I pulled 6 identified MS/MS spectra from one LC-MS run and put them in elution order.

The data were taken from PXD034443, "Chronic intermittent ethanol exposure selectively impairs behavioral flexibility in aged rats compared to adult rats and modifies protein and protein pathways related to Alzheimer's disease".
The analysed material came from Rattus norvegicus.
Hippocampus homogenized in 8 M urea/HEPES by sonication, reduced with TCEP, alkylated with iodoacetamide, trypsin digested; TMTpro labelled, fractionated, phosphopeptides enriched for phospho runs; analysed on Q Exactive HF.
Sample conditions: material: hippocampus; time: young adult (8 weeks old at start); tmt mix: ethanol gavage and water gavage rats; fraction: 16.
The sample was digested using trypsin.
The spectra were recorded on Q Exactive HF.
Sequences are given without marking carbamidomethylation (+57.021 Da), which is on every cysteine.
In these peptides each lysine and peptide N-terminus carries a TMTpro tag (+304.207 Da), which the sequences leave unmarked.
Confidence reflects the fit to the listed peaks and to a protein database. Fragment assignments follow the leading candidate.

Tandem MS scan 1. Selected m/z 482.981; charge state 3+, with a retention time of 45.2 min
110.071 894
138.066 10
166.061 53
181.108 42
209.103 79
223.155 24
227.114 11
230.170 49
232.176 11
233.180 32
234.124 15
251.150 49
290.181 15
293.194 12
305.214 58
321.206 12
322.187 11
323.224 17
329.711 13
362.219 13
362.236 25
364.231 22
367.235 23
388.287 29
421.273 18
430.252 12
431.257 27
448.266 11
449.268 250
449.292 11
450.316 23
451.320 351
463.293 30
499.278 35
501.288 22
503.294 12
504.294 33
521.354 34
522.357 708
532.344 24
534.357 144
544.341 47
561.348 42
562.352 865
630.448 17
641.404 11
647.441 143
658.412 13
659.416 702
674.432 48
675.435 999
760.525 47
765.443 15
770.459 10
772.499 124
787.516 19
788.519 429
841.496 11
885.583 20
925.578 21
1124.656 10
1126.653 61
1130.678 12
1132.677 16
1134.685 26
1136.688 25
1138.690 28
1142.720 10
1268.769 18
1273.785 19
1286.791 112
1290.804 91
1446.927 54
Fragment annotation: 110.071 [Imm-H], 181.108 [int. HA-CO], 209.103 [int. HA], 223.155 [int. IH-CO], 251.150 [int. IH], 305.214 [cleaved tag], 322.187 [int. IHA], 362.236 [b1], 421.273 [a2], 431.257 [b2-H2O], 449.268 [b2], 451.320 [y1], 463.293 [b6 2+], 522.357 [y2], 534.357 [a3], 544.341 [b3-H2O], 562.352 [b3], 641.404 [y3-H2O], 647.441 [a4], 659.416 [y3], 675.435 [b4], 760.525 [a5], 772.499 [y4], 788.519 [b5], 885.583 [y5], 925.578 [b6], 1446.927 [p]
Putative peptide: GSLIIHAK (0.99)
Modifications: only the fixed ones | Theoretical neutral mass: 1445.9215 Da | Intensity explained: 84%

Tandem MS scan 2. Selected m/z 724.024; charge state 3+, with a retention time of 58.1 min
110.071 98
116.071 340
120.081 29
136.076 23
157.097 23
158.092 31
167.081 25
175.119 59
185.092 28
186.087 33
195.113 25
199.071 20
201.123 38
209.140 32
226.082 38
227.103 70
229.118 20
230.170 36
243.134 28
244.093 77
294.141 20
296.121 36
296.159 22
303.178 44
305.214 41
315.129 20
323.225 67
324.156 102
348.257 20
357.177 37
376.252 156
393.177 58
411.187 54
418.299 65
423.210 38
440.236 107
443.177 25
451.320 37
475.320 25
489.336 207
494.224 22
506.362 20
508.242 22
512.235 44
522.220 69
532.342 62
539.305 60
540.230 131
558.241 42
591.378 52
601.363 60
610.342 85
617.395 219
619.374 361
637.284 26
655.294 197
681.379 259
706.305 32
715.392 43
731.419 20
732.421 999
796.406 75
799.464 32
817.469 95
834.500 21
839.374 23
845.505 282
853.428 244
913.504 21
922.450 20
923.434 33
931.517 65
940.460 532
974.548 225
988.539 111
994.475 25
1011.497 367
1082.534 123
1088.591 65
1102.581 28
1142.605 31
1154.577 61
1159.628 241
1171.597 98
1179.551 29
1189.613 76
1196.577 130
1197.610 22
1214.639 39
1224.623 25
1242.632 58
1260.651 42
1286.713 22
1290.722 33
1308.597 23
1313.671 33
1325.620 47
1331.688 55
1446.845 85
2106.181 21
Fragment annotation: 116.071 [y1], 227.103 [y2-H2O], 305.214 [cleaved tag], 324.156 [int. PPE], 411.187 [int. SPPE], 418.299 [b1], 443.177 [y4-H2O], 475.320 [b2], 508.242 [int. PSPPE], 532.342 [b3], 540.230 [y5-H2O], 558.241 [y5], 591.378 [a4], 601.363 [b4-H2O], 619.374 [b4], 637.284 [y6-H2O], 655.294 [y6], 799.464 [b6-H2O], 817.469 [b6], 839.374 [y8], 913.504 [b7-H2O], 931.517 [b7], 988.539 [b8], 1102.581 [b9], 1171.597 [b10-H2O], 1189.613 [b10], 1242.632 [b11-H2O], 1260.651 [b11], 1313.671 [b12-H2O], 1331.688 [b12]
Putative peptide: LGGSPTNGNSAAPSPPESEP (0.99)
Modifications: only the fixed ones | Theoretical neutral mass: 2169.0510 Da | Intensity explained: 28%
Probably mixed in: ALQDLENAASGDAAVHQR, charge 3, m/z 724.04; its peaks: 175.119 [y1], 303.178 [y2], 440.236 [y3], 489.336 [b2], 539.305 [y4], 610.342 [y5], 617.395 [b3], 681.379 [y6], 732.421 [b4], 796.406 [y7], 845.505 [b5], 853.428 [y8], 940.460 [y9], 974.548 [b6], 1011.497 [y10], 1082.534 [y11], 1088.591 [b7], 1159.628 [b8], 1196.577 [y12], 1325.620 [y13]

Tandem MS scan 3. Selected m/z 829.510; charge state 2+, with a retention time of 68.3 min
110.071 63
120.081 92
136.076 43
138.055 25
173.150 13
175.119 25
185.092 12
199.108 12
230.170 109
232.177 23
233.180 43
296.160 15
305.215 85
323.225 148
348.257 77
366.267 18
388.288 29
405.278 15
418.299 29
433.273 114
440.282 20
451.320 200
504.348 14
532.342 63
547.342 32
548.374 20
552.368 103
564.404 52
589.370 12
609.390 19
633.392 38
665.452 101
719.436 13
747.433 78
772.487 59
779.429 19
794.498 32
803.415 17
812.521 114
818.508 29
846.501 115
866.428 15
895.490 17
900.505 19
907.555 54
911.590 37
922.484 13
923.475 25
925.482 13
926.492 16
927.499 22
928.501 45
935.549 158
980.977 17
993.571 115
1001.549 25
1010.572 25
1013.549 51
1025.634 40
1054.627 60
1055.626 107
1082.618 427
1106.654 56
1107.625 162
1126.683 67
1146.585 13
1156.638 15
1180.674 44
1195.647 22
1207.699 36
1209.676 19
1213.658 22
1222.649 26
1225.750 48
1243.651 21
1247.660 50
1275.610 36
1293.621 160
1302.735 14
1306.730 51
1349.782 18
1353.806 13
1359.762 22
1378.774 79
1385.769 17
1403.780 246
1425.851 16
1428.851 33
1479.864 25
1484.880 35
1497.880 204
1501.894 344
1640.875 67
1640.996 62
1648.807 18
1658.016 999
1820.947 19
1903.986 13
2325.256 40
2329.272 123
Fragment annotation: 120.081 [Imm-F], 305.215 [cleaved tag], 405.278 [a1], 433.273 [b1], 451.320 [y1], 504.348 [a2], 532.342 [b2], 552.368 [y2], 633.392 [b3], 665.452 [y3], 719.436 [a4], 747.433 [b4], 812.521 [y4], 818.508 [a5], 846.501 [b5], 911.590 [y5], 993.571 [b6], 1025.634 [y6], 1106.654 [b7], 1126.683 [y7], 1207.699 [b8], 1225.750 [y8], 1658.016 [p]
Putative peptide: QVTNVFITK (0.99)
Modifications: only the fixed ones | Theoretical neutral mass: 1657.0060 Da | Intensity explained: 38%

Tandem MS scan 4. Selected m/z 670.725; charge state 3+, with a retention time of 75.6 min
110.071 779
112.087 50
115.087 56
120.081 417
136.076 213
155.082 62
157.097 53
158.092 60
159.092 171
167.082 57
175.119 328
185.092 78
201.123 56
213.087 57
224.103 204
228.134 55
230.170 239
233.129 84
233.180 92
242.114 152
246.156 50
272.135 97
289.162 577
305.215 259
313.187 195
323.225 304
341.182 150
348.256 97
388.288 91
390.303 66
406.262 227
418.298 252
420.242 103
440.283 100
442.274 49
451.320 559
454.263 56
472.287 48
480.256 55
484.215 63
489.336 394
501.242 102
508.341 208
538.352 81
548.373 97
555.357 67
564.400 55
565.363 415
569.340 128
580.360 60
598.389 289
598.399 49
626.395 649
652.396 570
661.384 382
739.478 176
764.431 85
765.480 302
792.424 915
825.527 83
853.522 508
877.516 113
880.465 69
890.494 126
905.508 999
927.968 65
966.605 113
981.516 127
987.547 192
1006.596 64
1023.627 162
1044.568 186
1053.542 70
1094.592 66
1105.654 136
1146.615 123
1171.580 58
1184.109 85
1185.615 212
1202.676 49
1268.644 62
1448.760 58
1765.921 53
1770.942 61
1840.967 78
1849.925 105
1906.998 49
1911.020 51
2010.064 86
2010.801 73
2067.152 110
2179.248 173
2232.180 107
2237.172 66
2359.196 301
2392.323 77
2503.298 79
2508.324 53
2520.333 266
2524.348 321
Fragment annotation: 110.071 [Imm-H], 120.081 [Imm-F], 136.076 [Imm-Y], 305.215 [cleaved tag], 390.303 [a1], 418.298 [b1], 451.320 [y1], 489.336 [b2], 598.389 [y2], 598.399 [a3], 626.395 [b3], 739.478 [b4], 825.527 [a5], 853.522 [b5], 890.494 [y4], 966.605 [b6], 987.547 [y5], 1006.596 [b7-NH3], 1023.627 [b7], 1044.568 [y6]
Putative peptide: LAHLNLGPYEFK (0.99)
Modifications: only the fixed ones | Theoretical neutral mass: 2009.1595 Da | Intensity explained: 32%

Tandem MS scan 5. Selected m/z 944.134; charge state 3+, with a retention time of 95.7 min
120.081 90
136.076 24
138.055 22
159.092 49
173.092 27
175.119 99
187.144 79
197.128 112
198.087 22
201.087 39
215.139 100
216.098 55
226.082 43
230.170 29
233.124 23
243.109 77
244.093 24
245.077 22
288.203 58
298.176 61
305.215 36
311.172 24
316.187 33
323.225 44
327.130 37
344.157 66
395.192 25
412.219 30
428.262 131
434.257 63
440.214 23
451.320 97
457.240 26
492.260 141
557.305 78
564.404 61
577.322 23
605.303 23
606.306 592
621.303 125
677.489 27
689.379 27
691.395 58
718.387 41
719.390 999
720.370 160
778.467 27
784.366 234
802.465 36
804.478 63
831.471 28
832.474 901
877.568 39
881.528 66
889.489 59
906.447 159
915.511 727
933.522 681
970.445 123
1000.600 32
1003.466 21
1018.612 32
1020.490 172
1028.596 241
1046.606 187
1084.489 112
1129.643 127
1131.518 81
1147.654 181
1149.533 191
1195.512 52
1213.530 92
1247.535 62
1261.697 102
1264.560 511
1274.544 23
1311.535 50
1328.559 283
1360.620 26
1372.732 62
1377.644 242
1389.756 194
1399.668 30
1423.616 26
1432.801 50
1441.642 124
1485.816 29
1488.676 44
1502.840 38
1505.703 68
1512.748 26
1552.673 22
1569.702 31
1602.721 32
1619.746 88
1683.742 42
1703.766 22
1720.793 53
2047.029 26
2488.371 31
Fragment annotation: 136.076 [Imm-Y], 159.092 [Imm-W], 175.119 [y1], 187.144 [int. IT-CO], 197.128 [int. IT-H2O], 198.087 [int. TN-H2O], 215.139 [int. IT], 216.098 [int. TN], 226.082 [int. EN-H2O], 243.109 [int. NQ], 244.093 [int. EN], 245.077 [int. DE], 288.203 [y2], 298.176 [int. TLT-H2O], 305.215 [cleaved tag], 316.187 [int. TLT], 344.157 [int. TNQ], 428.262 [y4-CH4SO], 434.257 [b1], 457.240 [int. LTNQ], 492.260 [y4], 557.305 [y5-CH4SO], 606.306 [b3], 621.303 [y5], 691.395 [a4], 719.390 [b4], 720.370 [y6-CH4SO], 784.366 [y6], 804.478 [a5], 832.474 [b5], 906.447 [y7-CH4SO], 915.511 [b6-H2O], 933.522 [b6], 970.445 [y7], 1018.612 [a7], 1020.490 [y8-CH4SO], 1028.596 [b7-H2O], 1046.606 [b7], 1084.489 [y8], 1129.643 [b8-H2O], 1147.654 [b8], 1149.533 [y9-CH4SO], 1195.512 [y9-H2O], 1213.530 [y9], 1261.697 [b9], 1264.560 [y10-CH4SO], 1311.535 [y10-NH3], 1328.559 [y10], 1372.732 [b10-NH3], 1377.644 [y11-CH4SO], 1389.756 [b10], 1441.642 [y11], 1485.816 [b11-NH3], 1502.840 [b11], 1505.703 [y12-CH4SO], 1552.673 [y12-NH3], 1569.702 [y12], 1619.746 [y13-CH4SO], 1683.742 [y13], 1720.793 [y14-CH4SO], 2047.029 [b15]
Putative peptide: EGDIITLTNQIDENWYEGM[+15.9949]LR (0.99)
Modifications: oxidation on M19 | Theoretical neutral mass: 2829.3816 Da | Intensity explained: 87%

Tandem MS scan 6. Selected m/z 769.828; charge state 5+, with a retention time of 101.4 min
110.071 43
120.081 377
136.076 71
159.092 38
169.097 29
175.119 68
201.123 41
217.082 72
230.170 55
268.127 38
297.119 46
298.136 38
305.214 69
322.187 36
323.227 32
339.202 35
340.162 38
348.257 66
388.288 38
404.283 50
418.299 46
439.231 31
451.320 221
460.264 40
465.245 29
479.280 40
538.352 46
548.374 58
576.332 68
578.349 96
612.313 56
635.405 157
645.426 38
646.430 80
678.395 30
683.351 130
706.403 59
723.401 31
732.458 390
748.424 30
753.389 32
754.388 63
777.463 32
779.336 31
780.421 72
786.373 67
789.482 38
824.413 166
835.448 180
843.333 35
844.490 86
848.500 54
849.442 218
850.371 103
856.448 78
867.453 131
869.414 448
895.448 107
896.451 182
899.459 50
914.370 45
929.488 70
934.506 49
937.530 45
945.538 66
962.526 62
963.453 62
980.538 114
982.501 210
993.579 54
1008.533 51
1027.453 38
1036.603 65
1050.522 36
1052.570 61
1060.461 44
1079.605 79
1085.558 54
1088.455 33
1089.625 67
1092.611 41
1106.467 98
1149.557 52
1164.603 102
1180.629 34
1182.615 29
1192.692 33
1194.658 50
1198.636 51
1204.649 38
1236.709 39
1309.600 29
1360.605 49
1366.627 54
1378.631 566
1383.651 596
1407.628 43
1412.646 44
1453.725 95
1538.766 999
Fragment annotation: 120.081 [Imm-F], 305.214 [cleaved tag], 339.202 [int. LPAG], 340.162 [int. PAGN], 439.231 [int. PAGNV], 451.320 [y1], 538.352 [y2], 576.332 [b3], 635.405 [y3], 723.401 [b4], 732.458 [y4], 780.421 [b5], 849.442 [b6-H2O], 867.453 [b6], 962.526 [b7-H2O], 980.538 [b7], 993.579 [y6], 1079.605 [b8], 1192.692 [b9]
Putative peptide: DVGFGSLVLPGGSVAGNLAPSTLPAGNVFNPPSK (0.90)
Modifications: only the fixed ones | Theoretical neutral mass: 3844.1020 Da | Intensity explained: 23%